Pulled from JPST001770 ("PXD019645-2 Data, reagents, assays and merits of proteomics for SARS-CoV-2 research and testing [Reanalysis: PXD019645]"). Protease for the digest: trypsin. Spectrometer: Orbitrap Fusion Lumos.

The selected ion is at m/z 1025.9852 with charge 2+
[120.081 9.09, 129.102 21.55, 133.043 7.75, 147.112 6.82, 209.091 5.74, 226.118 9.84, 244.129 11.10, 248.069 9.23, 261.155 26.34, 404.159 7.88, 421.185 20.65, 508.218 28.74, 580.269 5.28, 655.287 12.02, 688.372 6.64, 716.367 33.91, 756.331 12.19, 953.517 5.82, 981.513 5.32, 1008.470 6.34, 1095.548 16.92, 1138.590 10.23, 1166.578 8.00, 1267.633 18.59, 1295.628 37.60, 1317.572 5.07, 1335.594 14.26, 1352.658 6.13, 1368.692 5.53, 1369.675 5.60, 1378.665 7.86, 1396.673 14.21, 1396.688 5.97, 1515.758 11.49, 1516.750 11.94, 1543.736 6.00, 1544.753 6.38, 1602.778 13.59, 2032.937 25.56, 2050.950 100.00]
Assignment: LSTSGNRPPANAETFSC(cam)NK
Assignment confidence: 99%
Chemical formula: C84H135N27O31S
Calculated monoisotopic mass: 2049.9538 Da
Share of listed intensity explained: 84%
Identified fragments: precursor = 2050.950, b13 = 1295.628, b7 = 716.367, y4 = 508.218, y2 = 261.155, y1-H2O = 129.102, y3 = 421.185, a13 = 1267.633, b11 = 1095.548, y12 = 1335.594, y6 = 756.331, y5 = 655.287, a15 13C = 1516.750, a15 = 1515.758, y2-NH3 = 244.129, a12 = 1138.590, internal SC(cam) = 248.069, imm F = 120.081, b12 = 1166.578, y3-NH3 = 404.159, b14-H2O = 1378.665, imm C(cam) = 133.043, y1 = 147.112, a7 = 688.372, b15 13C = 1544.753, b15 = 1543.736, b14 = 1396.688, a10 = 953.517, b10 = 981.513, internal PPANAE = 580.269, y12-H2O = 1317.572